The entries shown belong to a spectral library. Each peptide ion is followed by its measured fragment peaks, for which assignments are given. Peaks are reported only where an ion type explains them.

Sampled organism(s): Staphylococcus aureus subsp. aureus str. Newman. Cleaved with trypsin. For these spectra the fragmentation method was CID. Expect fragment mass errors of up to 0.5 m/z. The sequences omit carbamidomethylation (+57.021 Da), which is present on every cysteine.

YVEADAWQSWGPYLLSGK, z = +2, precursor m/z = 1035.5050
834.5(100) y8;
1107.6(69) y10;
1236.7(56) b10;
835.6(53) y8+i;
1020.7(49) y9;
1235.8(49) y11;
1108.6(38) y10+i;
777.6(27) y7;
1218.7(26) y11-NH3 or b10-H2O;
1421.9(24) y12;
963.6(23) b8;
1780.0(21) b15;
1021.7(20) y9+i;
1237.6(16) b10+i;
1666.9(16) b14;
817.5(14) b7-H2O;
904.6(12) y16²⁺;
1781.0(12) b15+i;
1217.7(12) y11-H2O;
1492.9(11) y13;
1293.7(11) b11;
816.6(10) y8-H2O;
1607.9(10) y14;
649.4(7) b6;
404.3(7) y4;
964.6(7) b8+i;
1493.8(6) y13+i;
517.5(6) y5;
578.4(6) b5;
1276.7(6) b11-NH3;
1668.0(6) b14+i;
1050.6(6) b9;
1275.7(6) b11-H2O;
1867.0(5) b16;
1763.0(5) b15-NH3;
1089.6(5) y10-H2O
Reliability: 0.99